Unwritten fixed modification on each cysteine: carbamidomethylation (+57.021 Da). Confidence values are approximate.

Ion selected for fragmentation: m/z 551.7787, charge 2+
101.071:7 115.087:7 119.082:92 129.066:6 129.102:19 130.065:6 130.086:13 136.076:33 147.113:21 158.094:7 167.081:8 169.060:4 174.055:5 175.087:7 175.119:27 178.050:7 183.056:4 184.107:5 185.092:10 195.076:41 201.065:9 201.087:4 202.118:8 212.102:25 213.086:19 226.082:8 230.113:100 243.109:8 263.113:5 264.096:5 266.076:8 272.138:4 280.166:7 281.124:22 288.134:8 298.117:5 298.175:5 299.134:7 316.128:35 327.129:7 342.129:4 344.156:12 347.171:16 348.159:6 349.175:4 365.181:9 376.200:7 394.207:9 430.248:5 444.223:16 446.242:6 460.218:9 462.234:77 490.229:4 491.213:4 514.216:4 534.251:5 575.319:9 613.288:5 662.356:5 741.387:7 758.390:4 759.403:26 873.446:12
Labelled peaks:
y1	147.113
y2	365.181
y3	462.234
y4	575.319
y5	662.356
y6	759.403
y7	873.446
b2	230.113
b3	344.156
y1-H2O	129.102
y1-NH3	130.086
y2-H2O	347.171
y2-NH3	348.159
y3-H2O	444.223
y6-H2O	741.387
b2-H2O	212.102
b2-NH3	213.086
b3-NH3	327.129
a2	202.118
int. PSL-H2O	280.166
int. NPS-H2O	281.124
int. PSL	298.175
int. NPS	299.134
imm Q	101.071
Candidate: TQNPSLPW[+31.9898]K - 90%
Mods: dioxidation on W8 | Calculated mass: 1101.5455 Da | Explained intensity: 51% | Bond coverage: 7 of 8 | Residues the ladder does not order: T1-Q2

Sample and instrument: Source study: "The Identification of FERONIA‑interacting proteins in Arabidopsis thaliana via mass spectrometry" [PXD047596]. The sample was prepared from Arabidopsis thaliana. The protease used was trypsin. How were the spectra acquired? On Q Exactive HF-X, using HCD.